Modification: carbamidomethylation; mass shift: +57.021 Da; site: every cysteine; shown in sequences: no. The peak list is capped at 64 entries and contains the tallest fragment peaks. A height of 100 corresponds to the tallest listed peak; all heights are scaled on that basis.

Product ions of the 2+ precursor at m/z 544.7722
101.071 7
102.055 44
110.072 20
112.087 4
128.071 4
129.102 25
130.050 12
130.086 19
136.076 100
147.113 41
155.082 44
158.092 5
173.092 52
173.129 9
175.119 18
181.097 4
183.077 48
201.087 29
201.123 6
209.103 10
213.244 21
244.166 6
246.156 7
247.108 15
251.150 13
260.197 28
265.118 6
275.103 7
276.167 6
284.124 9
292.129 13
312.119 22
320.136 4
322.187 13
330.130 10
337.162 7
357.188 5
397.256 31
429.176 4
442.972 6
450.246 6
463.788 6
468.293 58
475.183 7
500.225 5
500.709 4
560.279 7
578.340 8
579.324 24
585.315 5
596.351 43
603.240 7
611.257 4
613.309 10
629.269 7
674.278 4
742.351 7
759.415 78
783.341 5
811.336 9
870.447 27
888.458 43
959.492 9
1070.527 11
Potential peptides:
#1 EAEYQAHLK 99%
Calculated monoisotopic mass: 1087.5298 Da; Precursor mass error: +0.0 ppm; Intensity explained: 76%; Observed mass: 1087.530 Da; Residues the ladder does not order: none
What each peak is:
mz,ion
147.113,y1
260.197,y2
397.256,y3
468.293,y4
596.351,y5
759.415,y6
888.458,y7
959.492,y8
201.087,b2
330.130,b3
129.102,y1-H2O
130.086,y1-NH3
579.324,y5-NH3
870.447,y7-H2O
183.077,b2-H2O
312.119,b3-H2O
475.183,b4-H2O
603.240,b5-H2O
674.278,b6-H2O
811.336,b7-H2O
102.055,a1
173.092,a2
209.103,internal AH
251.150,internal HL
292.129,internal YQ
322.187,internal AHL
337.162,internal QAH
450.246,internal QAHL
500.225,internal YQAH
101.071,Imm-Q
110.072,Imm-H
136.076,Imm-Y

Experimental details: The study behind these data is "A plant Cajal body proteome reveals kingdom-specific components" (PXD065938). Derived from Nicotiana benthamiana. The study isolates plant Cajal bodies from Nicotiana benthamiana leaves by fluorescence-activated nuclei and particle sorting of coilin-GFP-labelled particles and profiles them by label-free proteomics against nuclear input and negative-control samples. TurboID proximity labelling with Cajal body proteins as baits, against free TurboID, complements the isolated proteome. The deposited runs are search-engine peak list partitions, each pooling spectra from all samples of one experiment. Conditions of this sample: material: leaf; extract: streptavidin-enriched biotinylated proteins; treatment: biotin labelling; method: Q Exactive HF, top7; pooled peak list. Peptides were produced with trypsin as the protease. Fragments with a clear isotope pattern were recalculated as singly charged ions.